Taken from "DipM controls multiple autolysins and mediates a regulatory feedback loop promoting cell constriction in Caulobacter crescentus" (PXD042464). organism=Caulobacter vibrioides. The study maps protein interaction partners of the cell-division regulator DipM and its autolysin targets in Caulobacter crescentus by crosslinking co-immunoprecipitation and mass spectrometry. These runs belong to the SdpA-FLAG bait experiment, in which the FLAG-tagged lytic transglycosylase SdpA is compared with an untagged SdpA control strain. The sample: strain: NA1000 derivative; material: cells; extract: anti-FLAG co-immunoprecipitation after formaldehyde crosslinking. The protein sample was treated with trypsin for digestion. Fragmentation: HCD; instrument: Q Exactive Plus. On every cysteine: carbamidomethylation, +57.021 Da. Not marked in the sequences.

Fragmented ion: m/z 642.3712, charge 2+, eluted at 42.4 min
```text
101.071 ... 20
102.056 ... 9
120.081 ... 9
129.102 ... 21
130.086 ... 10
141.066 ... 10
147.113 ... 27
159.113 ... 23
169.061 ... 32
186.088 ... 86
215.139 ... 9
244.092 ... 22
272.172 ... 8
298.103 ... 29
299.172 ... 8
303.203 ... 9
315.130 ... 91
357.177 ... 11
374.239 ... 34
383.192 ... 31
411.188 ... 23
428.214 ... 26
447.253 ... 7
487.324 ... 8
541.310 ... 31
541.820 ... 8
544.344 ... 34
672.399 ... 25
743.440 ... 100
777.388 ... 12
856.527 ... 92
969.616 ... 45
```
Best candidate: ANELLAQGLAGVK, 0.99
Modified residues: none
Formula: C56H98N16O18
Precursor mass error: +2.6 ppm
Share of listed intensity explained: 87%
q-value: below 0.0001
Source protein: Phosphoglucomutase (CCNA_00083, A0A0H3C2P3)
Location: 176-188
Protein's organism: Caulobacter vibrioides
Neutral mass: 1282.728 Da
Residues the ladder does not order: A1-N2, G11-V12
What each peak is:
147.113	y1
303.203	y3
374.239	y4
487.324	y5
544.344	y6
672.399	y7
743.440	y8
856.527	y9
969.616	y10
186.088	b2
315.130	b3
428.214	b4
129.102	y1-18
130.086	y1-17
541.310	y11-17^2+
169.061	b2-17
298.103	b3-17
411.188	b4-17
244.092	int NE
299.172	int QGL
357.177	int NEL
101.071	imm Q
102.056	imm E